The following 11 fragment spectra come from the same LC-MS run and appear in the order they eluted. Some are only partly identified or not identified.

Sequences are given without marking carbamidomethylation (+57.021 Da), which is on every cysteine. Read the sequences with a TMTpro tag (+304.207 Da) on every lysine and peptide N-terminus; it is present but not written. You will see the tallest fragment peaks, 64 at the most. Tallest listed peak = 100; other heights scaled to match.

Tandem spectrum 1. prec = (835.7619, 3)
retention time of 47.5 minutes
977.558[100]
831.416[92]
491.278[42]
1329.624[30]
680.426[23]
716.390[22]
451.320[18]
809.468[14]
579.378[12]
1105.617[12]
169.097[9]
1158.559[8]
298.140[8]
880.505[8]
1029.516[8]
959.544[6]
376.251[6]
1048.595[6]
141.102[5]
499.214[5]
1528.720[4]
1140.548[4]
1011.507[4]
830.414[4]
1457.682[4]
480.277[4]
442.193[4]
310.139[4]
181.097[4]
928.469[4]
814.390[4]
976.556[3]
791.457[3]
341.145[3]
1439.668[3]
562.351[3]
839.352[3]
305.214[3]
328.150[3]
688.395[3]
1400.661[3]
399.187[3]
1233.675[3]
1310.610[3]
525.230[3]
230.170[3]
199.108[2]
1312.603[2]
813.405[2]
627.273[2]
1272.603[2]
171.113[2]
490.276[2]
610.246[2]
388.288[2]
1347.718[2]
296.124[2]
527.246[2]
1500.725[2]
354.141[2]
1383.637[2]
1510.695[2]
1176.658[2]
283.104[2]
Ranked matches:
#1 ADPQDPTENGAGAPAETQK 99%
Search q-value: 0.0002; Residues the ladder does not order: P3-Q4
Labelled peaks:
977.558[100] "y6"
831.416[92] "b5"
491.278[42] "b2"
1329.624[30] "b10"
680.426[23] "y3"
716.390[22] "b4"
451.320[18] "y1"
809.468[14] "y4"
579.378[12] "y2"
1105.617[12] "y8"
169.097[9] "AP internal"
1158.559[8] "b8"
298.140[8] "PAE internal"
880.505[8] "y5"
1029.516[8] "b7"
959.544[6] "y6-H2O"
376.251[6] "b1"
1048.595[6] "y7"
141.102[5] "AP-CO internal"
499.214[5] "PTENG internal"
1528.720[4] "b13"
1140.548[4] "b8-H2O"
1011.507[4] "b7-H2O"
830.414[4] "?"
1457.682[4] "b12"
480.277[4] "y6-H2O 2+"
442.193[4] "QDPT internal"
310.139[4] "PTE-H2O internal"
181.097[4] "PT-H2O internal"
928.469[4] "b6"
814.390[4] "b5-NH3"
976.556[3] "?"
791.457[3] "y4-H2O"
341.145[3] "DPQ internal"
1439.668[3] "b12-H2O"
562.351[3] "y2-NH3"
839.352[3] "?"
305.214[3] "cleaved tag"
328.150[3] "PTE internal"
688.395[3] "a4"
1400.661[3] "b11"
399.187[3] "PAET internal"
1233.675[3] "y10"
1310.610[3] "?"
525.230[3] "?"
230.170[3] "?"
199.108[2] "PT internal"
1312.603[2] "b10-NH3"
813.405[2] "b5-H2O"
627.273[2] "?"
1272.603[2] "b9"
171.113[2] "PT-CO internal"
490.276[2] "?"
610.246[2] "?"
388.288[2] "?"
1347.718[2] "y11"
296.124[2] "?"
527.246[2] "PAETQ internal"
1500.725[2] "a13"
354.141[2] "?"
1383.637[2] "b11-NH3"
1510.695[2] "b13-H2O"
1176.658[2] "y9"
283.104[2] "?"

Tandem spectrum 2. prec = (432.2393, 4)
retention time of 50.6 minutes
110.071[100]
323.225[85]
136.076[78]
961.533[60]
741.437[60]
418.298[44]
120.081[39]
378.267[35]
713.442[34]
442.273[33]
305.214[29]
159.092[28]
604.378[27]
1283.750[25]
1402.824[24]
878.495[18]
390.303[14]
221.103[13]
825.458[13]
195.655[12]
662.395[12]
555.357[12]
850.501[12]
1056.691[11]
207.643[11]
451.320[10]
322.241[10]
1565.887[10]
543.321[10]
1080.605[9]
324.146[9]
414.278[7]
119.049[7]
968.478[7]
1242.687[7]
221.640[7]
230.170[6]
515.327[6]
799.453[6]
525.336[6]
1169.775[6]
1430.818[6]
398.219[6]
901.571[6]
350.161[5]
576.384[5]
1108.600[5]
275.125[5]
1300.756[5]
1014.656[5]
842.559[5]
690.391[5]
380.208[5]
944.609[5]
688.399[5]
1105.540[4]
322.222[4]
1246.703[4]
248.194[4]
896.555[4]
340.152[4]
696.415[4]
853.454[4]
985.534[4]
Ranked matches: unassigned

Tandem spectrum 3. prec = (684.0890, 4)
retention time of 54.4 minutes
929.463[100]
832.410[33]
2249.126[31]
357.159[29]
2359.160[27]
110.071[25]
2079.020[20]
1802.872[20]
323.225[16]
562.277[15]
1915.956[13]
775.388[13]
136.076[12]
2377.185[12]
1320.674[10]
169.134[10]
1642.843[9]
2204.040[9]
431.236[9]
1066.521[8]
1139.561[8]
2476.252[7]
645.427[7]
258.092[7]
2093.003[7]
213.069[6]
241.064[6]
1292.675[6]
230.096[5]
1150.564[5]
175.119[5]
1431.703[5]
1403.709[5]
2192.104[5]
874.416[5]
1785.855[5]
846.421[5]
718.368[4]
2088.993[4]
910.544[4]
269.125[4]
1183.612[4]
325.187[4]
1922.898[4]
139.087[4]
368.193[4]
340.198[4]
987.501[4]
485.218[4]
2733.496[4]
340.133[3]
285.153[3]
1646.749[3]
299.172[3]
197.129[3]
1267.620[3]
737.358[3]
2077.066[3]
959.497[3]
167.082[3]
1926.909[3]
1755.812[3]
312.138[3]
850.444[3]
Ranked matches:
#1 CPVQGLYLCGSGAHPGGGVMGAAGR 90%
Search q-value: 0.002; From protein: Pyridine nucleotide-disulfide oxidoreductase domain-containing protein 2 (Pyroxd2, Q68FT3); Protein positions: 544-568; Residues the ladder does not order: C1-A13, G18-V19, G21-G24
Labelled peaks:
929.463[100] "y11"
832.410[33] "y10"
2249.126[31] "?"
357.159[29] "?"
2359.160[27] "?"
110.071[25] "H immonium"
2079.020[20] "?"
1802.872[20] "?"
323.225[16] "?"
562.277[15] "y6"
1915.956[13] "?"
775.388[13] "y9"
136.076[12] "Y immonium"
2377.185[12] "?"
1320.674[10] "?"
169.134[10] "?"
1642.843[9] "?"
2204.040[9] "?"
431.236[9] "y5"
1066.521[8] "y12"
1139.561[8] "?"
2476.252[7] "?"
645.427[7] "?"
258.092[7] "?"
2093.003[7] "?"
213.069[6] "?"
241.064[6] "?"
1292.675[6] "?"
230.096[5] "?"
1150.564[5] "?"
175.119[5] "y1"
1431.703[5] "?"
1403.709[5] "?"
2192.104[5] "?"
874.416[5] "?"
1785.855[5] "?"
846.421[5] "?"
718.368[4] "y8"
2088.993[4] "?"
910.544[4] "?"
269.125[4] "PGGG internal"
1183.612[4] "?"
325.187[4] "PVQ internal"
1922.898[4] "?"
139.087[4] "?"
368.193[4] "PGGGV internal"
340.198[4] "?"
987.501[4] "?"
485.218[4] "?"
2733.496[4] "?"
340.133[3] "?"
285.153[3] "?"
1646.749[3] "?"
299.172[3] "QGL internal"
197.129[3] "?"
1267.620[3] "?"
737.358[3] "?"
2077.066[3] "?"
959.497[3] "?"
167.082[3] "?"
1926.909[3] "y21-H2O"
1755.812[3] "?"
312.138[3] "?"
850.444[3] "?"

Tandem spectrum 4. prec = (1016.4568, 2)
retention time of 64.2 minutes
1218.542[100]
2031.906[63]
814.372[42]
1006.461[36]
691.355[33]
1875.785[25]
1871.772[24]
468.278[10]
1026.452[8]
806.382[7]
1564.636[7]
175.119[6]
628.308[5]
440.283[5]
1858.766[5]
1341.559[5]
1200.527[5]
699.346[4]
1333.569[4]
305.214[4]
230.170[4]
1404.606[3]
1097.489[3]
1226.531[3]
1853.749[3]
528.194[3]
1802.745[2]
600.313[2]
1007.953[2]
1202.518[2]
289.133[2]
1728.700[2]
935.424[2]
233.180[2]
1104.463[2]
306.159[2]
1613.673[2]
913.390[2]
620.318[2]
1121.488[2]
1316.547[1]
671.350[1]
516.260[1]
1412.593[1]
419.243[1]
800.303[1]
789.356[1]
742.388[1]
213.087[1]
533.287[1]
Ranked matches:
#1 YCADPDAEDASNIMR 99%
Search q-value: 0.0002; Residues the ladder does not order: none
Labelled peaks:
1218.542[100] "y11"
2031.906[63] "parent"
814.372[42] "b4"
1006.461[36] "y9"
691.355[33] "y6"
1875.785[25] "?"
1871.772[24] "?"
468.278[10] "b1"
1026.452[8] "b6"
806.382[7] "y7"
1564.636[7] "y14"
175.119[6] "y1"
628.308[5] "b2"
440.283[5] "a1"
1858.766[5] "?"
1341.559[5] "b9"
1200.527[5] "y11-H2O"
699.346[4] "b3"
1333.569[4] "y12"
305.214[4] "cleaved tag"
230.170[4] "?"
1404.606[3] "y13"
1097.489[3] "b7"
1226.531[3] "b8"
1853.749[3] "?"
528.194[3] "PDAED internal"
1802.745[2] "?"
600.313[2] "a2"
1007.953[2] "?"
1202.518[2] "?"
289.133[2] "y2-NH3"
1728.700[2] "?"
935.424[2] "y8"
233.180[2] "?"
1104.463[2] "y10-NH3"
306.159[2] "y2"
1613.673[2] "b12"
913.390[2] "?"
620.318[2] "y5"
1121.488[2] "y10"
1316.547[1] "y12-NH3"
671.350[1] "a3"
516.260[1] "y4-NH3"
1412.593[1] "b10"
419.243[1] "y3"
800.303[1] "?"
789.356[1] "y7-NH3"
742.388[1] "?"
213.087[1] "DP internal"
533.287[1] "y4"

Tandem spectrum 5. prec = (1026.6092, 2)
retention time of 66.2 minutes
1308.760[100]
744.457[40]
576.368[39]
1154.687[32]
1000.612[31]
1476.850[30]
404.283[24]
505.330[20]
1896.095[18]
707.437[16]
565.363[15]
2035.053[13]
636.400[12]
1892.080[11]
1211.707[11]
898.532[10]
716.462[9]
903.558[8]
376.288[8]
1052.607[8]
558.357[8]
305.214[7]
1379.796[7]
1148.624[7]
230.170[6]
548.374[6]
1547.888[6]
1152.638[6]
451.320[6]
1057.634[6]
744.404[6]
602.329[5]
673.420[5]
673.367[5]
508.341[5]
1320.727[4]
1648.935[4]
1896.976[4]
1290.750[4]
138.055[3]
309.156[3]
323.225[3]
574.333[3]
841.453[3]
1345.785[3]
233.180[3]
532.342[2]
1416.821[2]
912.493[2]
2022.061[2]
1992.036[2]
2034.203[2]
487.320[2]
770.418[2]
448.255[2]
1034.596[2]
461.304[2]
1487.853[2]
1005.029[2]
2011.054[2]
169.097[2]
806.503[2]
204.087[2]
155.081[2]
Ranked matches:
#1 VTAPAPGPGPPVAAGGK 99%
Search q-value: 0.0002; From protein: ubiquitinyl hydrolase 1 (Usp31, D3ZU27); Protein positions: 4-20; Residues the ladder does not order: none
Labelled peaks:
1308.760[100] "y12"
744.457[40] "b5"
576.368[39] "b3"
1154.687[32] "y10"
1000.612[31] "y8"
1476.850[30] "y14"
404.283[24] "b1"
505.330[20] "b2"
1896.095[18] "?"
707.437[16] "y5"
565.363[15] "y3"
2035.053[13] "?"
636.400[12] "y4"
1892.080[11] "?"
1211.707[11] "y11"
898.532[10] "b7"
716.462[9] "a5"
903.558[8] "y7"
376.288[8] "a1"
1052.607[8] "b9"
558.357[8] "b3-H2O"
305.214[7] "cleaved tag"
1379.796[7] "y13"
1148.624[7] "?"
230.170[6] "?"
548.374[6] "a3"
1547.888[6] "y15"
1152.638[6] "?"
451.320[6] "y1"
1057.634[6] "y9"
744.404[6] "?"
602.329[5] "?"
673.420[5] "b4"
673.367[5] "?"
508.341[5] "y2"
1320.727[4] "?"
1648.935[4] "y16"
1896.976[4] "?"
1290.750[4] "?"
138.055[3] "?"
309.156[3] "PGPG internal"
323.225[3] "?"
574.333[3] "?"
841.453[3] "?"
1345.785[3] "b12"
233.180[3] "?"
532.342[2] "?"
1416.821[2] "b13"
912.493[2] "?"
2022.061[2] "?"
1992.036[2] "?"
2034.203[2] "?"
487.320[2] "b2-H2O"
770.418[2] "?"
448.255[2] "PGPPV internal"
1034.596[2] "b9-H2O"
461.304[2] "?"
1487.853[2] "b14"
1005.029[2] "?"
2011.054[2] "?"
169.097[2] "AP internal"
806.503[2] "y6"
204.087[2] "?"
155.081[2] "PG internal"

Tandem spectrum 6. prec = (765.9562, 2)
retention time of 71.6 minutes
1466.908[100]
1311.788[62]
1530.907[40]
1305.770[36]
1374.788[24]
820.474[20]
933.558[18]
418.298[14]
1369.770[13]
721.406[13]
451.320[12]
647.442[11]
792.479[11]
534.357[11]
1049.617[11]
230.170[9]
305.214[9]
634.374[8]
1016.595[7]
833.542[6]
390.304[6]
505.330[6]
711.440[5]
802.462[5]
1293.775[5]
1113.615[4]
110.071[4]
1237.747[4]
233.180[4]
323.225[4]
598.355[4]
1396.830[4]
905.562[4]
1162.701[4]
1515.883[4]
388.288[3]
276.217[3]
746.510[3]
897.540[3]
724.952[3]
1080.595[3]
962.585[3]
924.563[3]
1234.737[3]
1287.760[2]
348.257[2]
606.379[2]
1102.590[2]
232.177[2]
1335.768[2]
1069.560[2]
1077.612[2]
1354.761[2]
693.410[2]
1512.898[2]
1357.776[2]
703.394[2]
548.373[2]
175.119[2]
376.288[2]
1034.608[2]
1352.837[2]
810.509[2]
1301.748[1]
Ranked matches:
#1 LSESVLM[Oxidation]K 99%
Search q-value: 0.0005; Residues the ladder does not order: none
Labelled peaks:
1466.908[100] "?"
1311.788[62] "?"
1530.907[40] "parent"
1305.770[36] "?"
1374.788[24] "?"
820.474[20] "b5"
933.558[18] "b6"
418.298[14] "b1"
1369.770[13] "?"
721.406[13] "b4"
451.320[12] "y1"
647.442[11] "y3-CH4SO"
792.479[11] "a5"
534.357[11] "y2-CH4SO"
1049.617[11] "y7-CH4SO"
230.170[9] "?"
305.214[9] "cleaved tag"
634.374[8] "b3"
1016.595[7] "b7-CH4SO"
833.542[6] "y5-CH4SO"
390.304[6] "a1"
505.330[6] "b2"
711.440[5] "y3"
802.462[5] "b5-H2O"
1293.775[5] "?"
1113.615[4] "y7"
110.071[4] "?"
1237.747[4] "?"
233.180[4] "?"
323.225[4] "?"
598.355[4] "y2"
1396.830[4] "?"
905.562[4] "a6"
1162.701[4] "?"
1515.883[4] "?"
388.288[3] "?"
276.217[3] "?"
746.510[3] "y4-CH4SO"
897.540[3] "y5"
724.952[3] "?"
1080.595[3] "b7"
962.585[3] "y6-CH4SO"
924.563[3] "?"
1234.737[3] "?"
1287.760[2] "?"
348.257[2] "?"
606.379[2] "a3"
1102.590[2] "?"
232.177[2] "?"
1335.768[2] "?"
1069.560[2] "?"
1077.612[2] "?"
1354.761[2] "?"
693.410[2] "a4"
1512.898[2] "?"
1357.776[2] "?"
703.394[2] "b4-H2O"
548.373[2] "?"
175.119[2] "?"
376.288[2] "?"
1034.608[2] "?"
1352.837[2] "?"
810.509[2] "y4"
1301.748[1] "?"

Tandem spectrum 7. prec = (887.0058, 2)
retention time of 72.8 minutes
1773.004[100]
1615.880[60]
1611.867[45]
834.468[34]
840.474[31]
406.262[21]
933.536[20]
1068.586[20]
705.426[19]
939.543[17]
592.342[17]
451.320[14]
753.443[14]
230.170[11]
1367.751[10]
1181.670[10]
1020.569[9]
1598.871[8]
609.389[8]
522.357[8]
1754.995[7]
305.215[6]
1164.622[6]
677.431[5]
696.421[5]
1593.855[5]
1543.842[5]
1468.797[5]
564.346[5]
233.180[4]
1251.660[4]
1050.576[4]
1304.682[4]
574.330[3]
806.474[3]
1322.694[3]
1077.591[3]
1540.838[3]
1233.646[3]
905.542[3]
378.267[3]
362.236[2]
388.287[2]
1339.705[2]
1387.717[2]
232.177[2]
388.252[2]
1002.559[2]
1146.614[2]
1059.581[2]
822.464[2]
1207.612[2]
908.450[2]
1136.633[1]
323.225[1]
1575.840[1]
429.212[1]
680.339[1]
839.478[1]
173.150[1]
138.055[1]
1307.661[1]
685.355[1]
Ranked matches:
#1 TWIEVSGSSAK 99%
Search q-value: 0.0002; Residues the ladder does not order: none
Labelled peaks:
1773.004[100] "parent"
1615.880[60] "?"
1611.867[45] "?"
834.468[34] "b4"
840.474[31] "y6"
406.262[21] "b1"
933.536[20] "b5"
1068.586[20] "y8"
705.426[19] "b3"
939.543[17] "y7"
592.342[17] "b2"
451.320[14] "y1"
753.443[14] "y5"
230.170[11] "?"
1367.751[10] "y10"
1181.670[10] "y9"
1020.569[9] "b6"
1598.871[8] "?"
609.389[8] "y3"
522.357[8] "y2"
1754.995[7] "?"
305.215[6] "cleaved tag"
1164.622[6] "b8"
677.431[5] "a3"
696.421[5] "y4"
1593.855[5] "?"
1543.842[5] "?"
1468.797[5] "?"
564.346[5] "a2"
233.180[4] "?"
1251.660[4] "b9"
1050.576[4] "y8-H2O"
1304.682[4] "b10-H2O"
574.330[3] "b2-H2O"
806.474[3] "a4"
1322.694[3] "b10"
1077.591[3] "b7"
1540.838[3] "?"
1233.646[3] "b9-H2O"
905.542[3] "a5"
378.267[3] "a1"
362.236[2] "?"
388.287[2] "?"
1339.705[2] "?"
1387.717[2] "?"
232.177[2] "?"
388.252[2] "?"
1002.559[2] "b6-H2O"
1146.614[2] "b8-H2O"
1059.581[2] "b7-H2O"
822.464[2] "y6-H2O"
1207.612[2] "?"
908.450[2] "?"
1136.633[1] "a8"
323.225[1] "?"
1575.840[1] "?"
429.212[1] "WIE internal"
680.339[1] "?"
839.478[1] "?"
173.150[1] "?"
138.055[1] "?"
1307.661[1] "?"
685.355[1] "?"

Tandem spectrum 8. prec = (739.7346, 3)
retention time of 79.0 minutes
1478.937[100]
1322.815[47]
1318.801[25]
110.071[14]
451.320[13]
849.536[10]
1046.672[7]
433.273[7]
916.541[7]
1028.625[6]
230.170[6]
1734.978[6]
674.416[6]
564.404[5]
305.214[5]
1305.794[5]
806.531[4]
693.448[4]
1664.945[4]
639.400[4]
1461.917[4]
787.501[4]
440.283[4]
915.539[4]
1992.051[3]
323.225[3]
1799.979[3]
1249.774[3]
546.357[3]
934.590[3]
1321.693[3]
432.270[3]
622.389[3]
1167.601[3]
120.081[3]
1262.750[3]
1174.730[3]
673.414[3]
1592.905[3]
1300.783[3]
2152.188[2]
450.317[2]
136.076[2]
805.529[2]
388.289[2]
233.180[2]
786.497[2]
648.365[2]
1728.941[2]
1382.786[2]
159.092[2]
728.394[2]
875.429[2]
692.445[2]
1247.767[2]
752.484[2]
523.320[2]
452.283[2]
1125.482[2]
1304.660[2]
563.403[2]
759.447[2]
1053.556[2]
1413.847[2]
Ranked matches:
#1 FFEM[Oxidation]IENHPLSTK 90%
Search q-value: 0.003; From protein: Ubiquitin conjugation factor E4 (Ube4b, A0A8I6GAW9); Protein positions: 1038-1050; Residues the ladder does not order: F2-E3, I5-H8, S11-T12
Labelled peaks:
1478.937[100] "?"
1322.815[47] "?"
1318.801[25] "?"
110.071[14] "H immonium"
451.320[13] "y1"
849.536[10] "y5"
1046.672[7] "?"
433.273[7] "?"
916.541[7] "?"
1028.625[6] "?"
230.170[6] "?"
1734.978[6] "?"
674.416[6] "?"
564.404[5] "?"
305.214[5] "cleaved tag"
1305.794[5] "?"
806.531[4] "?"
693.448[4] "?"
1664.945[4] "?"
639.400[4] "y3"
1461.917[4] "?"
787.501[4] "?"
440.283[4] "?"
915.539[4] "?"
1992.051[3] "?"
323.225[3] "?"
1799.979[3] "?"
1249.774[3] "?"
546.357[3] "?"
934.590[3] "?"
1321.693[3] "?"
432.270[3] "?"
622.389[3] "?"
1167.601[3] "b7-CH4SO"
120.081[3] "F immonium"
1262.750[3] "?"
1174.730[3] "?"
673.414[3] "?"
1592.905[3] "?"
1300.783[3] "?"
2152.188[2] "?"
450.317[2] "?"
136.076[2] "?"
805.529[2] "?"
388.289[2] "?"
233.180[2] "?"
786.497[2] "?"
648.365[2] "?"
1728.941[2] "?"
1382.786[2] "?"
159.092[2] "?"
728.394[2] "b3"
875.429[2] "b4"
692.445[2] "?"
1247.767[2] "?"
752.484[2] "y4"
523.320[2] "?"
452.283[2] "b1"
1125.482[2] "?"
1304.660[2] "b8-CH4SO"
563.403[2] "?"
759.447[2] "?"
1053.556[2] "b6-CH4SO"
1413.847[2] "?"
Apparently also in the isolation window: QLQLELK (2+), giving 546.357 [b2], 564.404 [y2], 674.416 [b3], 693.448 [y3], 787.501 [b4], 806.531 [y4], 916.541 [b5], 934.590 [y5]

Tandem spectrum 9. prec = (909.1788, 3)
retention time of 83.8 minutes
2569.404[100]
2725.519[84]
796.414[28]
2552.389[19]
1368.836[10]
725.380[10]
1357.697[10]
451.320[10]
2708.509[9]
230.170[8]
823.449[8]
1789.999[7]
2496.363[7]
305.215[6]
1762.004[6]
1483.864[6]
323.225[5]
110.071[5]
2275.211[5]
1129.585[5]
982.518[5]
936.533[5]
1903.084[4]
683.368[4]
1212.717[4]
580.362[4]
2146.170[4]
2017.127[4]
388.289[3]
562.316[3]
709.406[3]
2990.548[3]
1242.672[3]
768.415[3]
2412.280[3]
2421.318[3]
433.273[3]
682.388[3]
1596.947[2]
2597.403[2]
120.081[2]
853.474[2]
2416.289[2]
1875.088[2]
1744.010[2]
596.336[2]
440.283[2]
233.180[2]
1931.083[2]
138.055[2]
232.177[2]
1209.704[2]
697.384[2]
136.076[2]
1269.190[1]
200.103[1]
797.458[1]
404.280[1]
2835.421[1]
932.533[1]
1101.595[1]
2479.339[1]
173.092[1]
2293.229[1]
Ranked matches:
#1 YGASIGEFIDKLNEEK 99%
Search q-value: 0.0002; From protein: ATP synthase peripheral stalk subunit b, mitochondrial (Atp5pb, P19511); Protein positions: 116-131; Residues the ladder does not order: Y1-A3, I5-G6
Labelled peaks:
2569.404[100] "?"
2725.519[84] "parent"
796.414[28] "?"
2552.389[19] "?"
1368.836[10] "y6"
725.380[10] "?"
1357.697[10] "b10"
451.320[10] "y1"
2708.509[9] "?"
230.170[8] "?"
823.449[8] "y4"
1789.999[7] "b11"
2496.363[7] "?"
305.215[6] "cleaved tag"
1762.004[6] "a11"
1483.864[6] "y7"
323.225[5] "?"
110.071[5] "?"
2275.211[5] "b15"
1129.585[5] "b8"
982.518[5] "b7"
936.533[5] "y5"
1903.084[4] "b12"
683.368[4] "b4"
1212.717[4] "?"
580.362[4] "y2"
2146.170[4] "b14"
2017.127[4] "b13"
388.289[3] "?"
562.316[3] "?"
709.406[3] "y3"
2990.548[3] "?"
1242.672[3] "b9"
768.415[3] "?"
2412.280[3] "?"
2421.318[3] "?"
433.273[3] "?"
682.388[3] "?"
1596.947[2] "y8"
2597.403[2] "?"
120.081[2] "F immonium"
853.474[2] "b6"
2416.289[2] "?"
1875.088[2] "a12"
1744.010[2] "y9"
596.336[2] "b3"
440.283[2] "a1"
233.180[2] "?"
1931.083[2] "?"
138.055[2] "?"
232.177[2] "?"
1209.704[2] "?"
697.384[2] "?"
136.076[2] "Y immonium"
1269.190[1] "?"
200.103[1] "?"
797.458[1] "?"
404.280[1] "?"
2835.421[1] "?"
932.533[1] "?"
1101.595[1] "a8"
2479.339[1] "?"
173.092[1] "?"
2293.229[1] "?"

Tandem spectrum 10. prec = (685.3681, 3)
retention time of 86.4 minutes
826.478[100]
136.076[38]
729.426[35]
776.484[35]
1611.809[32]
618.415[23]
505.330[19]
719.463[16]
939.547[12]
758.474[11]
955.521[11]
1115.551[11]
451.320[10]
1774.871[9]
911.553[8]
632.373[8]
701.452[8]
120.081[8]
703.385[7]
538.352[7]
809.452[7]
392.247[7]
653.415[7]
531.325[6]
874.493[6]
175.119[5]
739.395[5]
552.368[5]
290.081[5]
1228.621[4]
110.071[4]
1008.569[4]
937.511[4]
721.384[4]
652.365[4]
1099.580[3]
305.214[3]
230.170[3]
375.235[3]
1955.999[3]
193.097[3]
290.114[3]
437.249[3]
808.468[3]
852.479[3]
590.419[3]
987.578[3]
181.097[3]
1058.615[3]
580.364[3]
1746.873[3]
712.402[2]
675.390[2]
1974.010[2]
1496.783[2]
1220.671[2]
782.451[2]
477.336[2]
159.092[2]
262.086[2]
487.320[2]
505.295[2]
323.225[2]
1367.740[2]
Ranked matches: no confident match

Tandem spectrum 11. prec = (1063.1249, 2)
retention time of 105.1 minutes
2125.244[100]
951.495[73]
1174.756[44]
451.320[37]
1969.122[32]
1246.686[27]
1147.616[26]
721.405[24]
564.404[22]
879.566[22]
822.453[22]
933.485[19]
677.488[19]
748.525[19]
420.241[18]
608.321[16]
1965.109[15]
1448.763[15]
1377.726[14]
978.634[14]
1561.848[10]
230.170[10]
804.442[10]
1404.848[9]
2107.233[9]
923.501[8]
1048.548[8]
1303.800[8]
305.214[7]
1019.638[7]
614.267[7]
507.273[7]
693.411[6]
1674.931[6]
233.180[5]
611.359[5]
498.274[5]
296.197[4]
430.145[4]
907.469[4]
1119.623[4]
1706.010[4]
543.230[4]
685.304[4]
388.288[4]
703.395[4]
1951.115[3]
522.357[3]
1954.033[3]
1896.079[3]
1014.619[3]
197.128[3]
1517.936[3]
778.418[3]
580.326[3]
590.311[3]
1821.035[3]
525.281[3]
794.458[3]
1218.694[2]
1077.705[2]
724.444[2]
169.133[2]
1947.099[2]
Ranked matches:
#1 DSTLTEPVVMALLK 99%
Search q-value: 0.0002; From protein: Serine/threonine-protein phosphatase 2A 56 kDa regulatory subunit (Ppp2r5c, A0A8I6A0C3); Protein positions: 278-291; Residues the ladder does not order: none
Labelled peaks:
2125.244[100] "parent"
951.495[73] "b6"
1174.756[44] "y8"
451.320[37] "y1"
1969.122[32] "?"
1246.686[27] "b9"
1147.616[26] "b8"
721.405[24] "b4"
564.404[22] "y2"
879.566[22] "y5"
822.453[22] "b5"
933.485[19] "b6-H2O"
677.488[19] "y3"
748.525[19] "y4"
420.241[18] "b1"
608.321[16] "b3"
1965.109[15] "?"
1448.763[15] "b11"
1377.726[14] "b10"
978.634[14] "y6"
1561.848[10] "b12"
230.170[10] "?"
804.442[10] "b5-H2O"
1404.848[9] "y10"
2107.233[9] "?"
923.501[8] "a6"
1048.548[8] "b7"
1303.800[8] "y9"
305.214[7] "cleaved tag"
1019.638[7] "?"
614.267[7] "?"
507.273[7] "b2"
693.411[6] "a4"
1674.931[6] "b13"
233.180[5] "?"
611.359[5] "PVVMAL internal"
498.274[5] "PVVMA internal"
296.197[4] "PVV internal"
430.145[4] "?"
907.469[4] "?"
1119.623[4] "a8"
1706.010[4] "y13"
543.230[4] "?"
685.304[4] "?"
388.288[4] "?"
703.395[4] "b4-H2O"
1951.115[3] "?"
522.357[3] "?"
1954.033[3] "?"
1896.079[3] "?"
1014.619[3] "?"
197.128[3] "PV internal"
1517.936[3] "y11"
778.418[3] "?"
580.326[3] "a3"
590.311[3] "b3-H2O"
1821.035[3] "?"
525.281[3] "?"
794.458[3] "a5"
1218.694[2] "a9"
1077.705[2] "y7"
724.444[2] "?"
169.133[2] "PV-CO internal"
1947.099[2] "?"

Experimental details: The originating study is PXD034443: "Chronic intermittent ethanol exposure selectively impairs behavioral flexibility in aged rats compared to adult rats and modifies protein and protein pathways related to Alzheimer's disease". The sample was prepared from Rattus norvegicus. Sample conditions: material: hippocampus; time: young adult (8 weeks old at start); tmt mix: ethanol gavage and water gavage rats; fraction: 9. Proteins were cut into peptides with trypsin. Spectrometer: Q Exactive HF.